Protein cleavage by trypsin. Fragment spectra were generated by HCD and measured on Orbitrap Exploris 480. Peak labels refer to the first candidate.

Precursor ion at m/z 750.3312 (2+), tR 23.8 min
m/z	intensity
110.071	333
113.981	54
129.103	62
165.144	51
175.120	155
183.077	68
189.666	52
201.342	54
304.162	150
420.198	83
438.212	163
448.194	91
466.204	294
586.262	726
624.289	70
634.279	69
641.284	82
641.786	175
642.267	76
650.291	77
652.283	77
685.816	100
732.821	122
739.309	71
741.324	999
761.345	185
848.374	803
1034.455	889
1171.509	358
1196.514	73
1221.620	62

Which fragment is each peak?
y1 +R at 175.12, y2 +E at 304.16, y6 at 761.35, y7 +S at 848.37, y8 +W at 1034.46, y9 +H at 1171.51, y9^2 at 586.26, y10^2 +Q at 650.29, y11^2 +A at 685.82, b4 at 466.20, b5 +W at 652.28, b6 +S at 739.31, b10 at 1196.51, y10-H2O^2 at 641.28, y10-NH3^2 at 641.79, b2-H2O at 183.08, b4-H2O at 448.19, b5-H2O at 634.28, a4 at 438.21, a5 at 624.29, parent-H2O^2 at 741.32, imm. H at 110.07

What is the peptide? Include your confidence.
EAQHWSEQAEER
Chance of being right: 0.99
Could also be: none